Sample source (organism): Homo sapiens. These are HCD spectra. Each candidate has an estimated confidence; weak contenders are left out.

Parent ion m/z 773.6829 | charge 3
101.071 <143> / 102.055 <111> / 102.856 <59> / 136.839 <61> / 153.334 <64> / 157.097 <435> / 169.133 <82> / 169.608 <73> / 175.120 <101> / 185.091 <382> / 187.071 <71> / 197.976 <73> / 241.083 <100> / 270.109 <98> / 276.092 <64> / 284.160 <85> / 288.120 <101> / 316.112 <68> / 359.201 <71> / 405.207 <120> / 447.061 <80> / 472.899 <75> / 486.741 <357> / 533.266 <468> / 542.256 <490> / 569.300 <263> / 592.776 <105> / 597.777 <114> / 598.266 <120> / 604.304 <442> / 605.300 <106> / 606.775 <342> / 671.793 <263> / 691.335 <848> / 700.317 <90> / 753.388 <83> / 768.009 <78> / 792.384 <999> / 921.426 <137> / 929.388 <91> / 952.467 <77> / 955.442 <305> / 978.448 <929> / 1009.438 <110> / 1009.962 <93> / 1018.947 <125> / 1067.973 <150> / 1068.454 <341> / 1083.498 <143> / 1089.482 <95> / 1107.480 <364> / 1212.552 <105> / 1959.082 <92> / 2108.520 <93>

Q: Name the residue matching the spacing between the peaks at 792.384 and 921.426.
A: The residue matching the gap of 129.042 is glutamate (E), residue mass 129.043.

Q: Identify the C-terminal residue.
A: It is arginine (R).

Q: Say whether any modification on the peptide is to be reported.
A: None to report.

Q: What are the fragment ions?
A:
m/z 175.120: y1
m/z 405.207: y3
m/z 533.266: y4
m/z 604.304: y5
m/z 691.335: y6
m/z 792.384: y7
m/z 921.426: y8
m/z 978.448: y9
m/z 1107.480: y10
m/z 1067.973: y19²⁺
m/z 185.091: b2
m/z 284.160: b3
m/z 569.300: b5
m/z 753.388: b7
m/z 955.442: b9
m/z 1083.498: b10
m/z 542.256: b10²⁺
m/z 1212.552: b11
m/z 606.775: b11²⁺
m/z 1089.482: y10-H2O
m/z 1009.438: y18-H2O²⁺
m/z 597.777: b11-H2O²⁺
m/z 598.266: b11-NH3²⁺
m/z 157.097: a2
m/z 768.009: p-NH3³⁺
m/z 187.071: internal-EG
m/z 270.109: internal-GET-H2O
m/z 288.120: internal-GET
m/z 316.112: internal-EEG
m/z 101.071: immonium Q
m/z 102.055: immonium E

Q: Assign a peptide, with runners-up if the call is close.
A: SPVERPSSDQEEGETSAQTER, 0.99

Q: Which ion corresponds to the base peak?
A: The peak at m/z 792.384 is y7: the last 7 residues (TSAQTER), charge 1+.

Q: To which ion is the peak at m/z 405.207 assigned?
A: Assignment for m/z 405.207: y3, i.e. the last 3 residues (TER), charge 1+.

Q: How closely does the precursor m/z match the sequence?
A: With a calculated m/z of 773.6826, the error comes to +0.4 ppm.

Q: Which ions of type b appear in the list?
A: b2, b3, b5, b7, b9, b10 and b11.